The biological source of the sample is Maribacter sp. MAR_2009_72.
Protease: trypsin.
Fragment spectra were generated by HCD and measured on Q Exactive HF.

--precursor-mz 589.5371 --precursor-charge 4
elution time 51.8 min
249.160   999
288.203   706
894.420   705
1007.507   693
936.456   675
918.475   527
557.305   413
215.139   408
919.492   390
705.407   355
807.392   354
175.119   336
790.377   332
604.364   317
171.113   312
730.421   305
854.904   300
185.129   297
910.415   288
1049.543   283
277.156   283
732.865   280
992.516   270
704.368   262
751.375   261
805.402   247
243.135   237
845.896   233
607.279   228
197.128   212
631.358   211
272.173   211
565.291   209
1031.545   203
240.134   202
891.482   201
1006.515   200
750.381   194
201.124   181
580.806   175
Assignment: YLELQEN[+0.9840]SNEKDWTGFKPR (very likely); alternatively YLELQENSN[+0.9840]EKDWTGFKPR (long shot)
The peaks do not settle the modification site.
PTMs: deamidation on N7
Mass error: +0.6 ppm
Cleavages seen: 10 of 18
Order taken from the database: Y1-L2, E3-Q5, S8-K11, G15-K17
Fragment matches (best match):
m/z 175.119: y1+
m/z 249.160: a2+
m/z 272.173: y2+
m/z 277.156: b2+
m/z 604.364: y5+
m/z 705.407: y6+
m/z 732.865: y12++
m/z 790.377: y13++
m/z 845.896: y14-H2O++
m/z 854.904: y14++
m/z 891.482: y7+
m/z 910.415: y15-NH3++
m/z 1006.515: y8+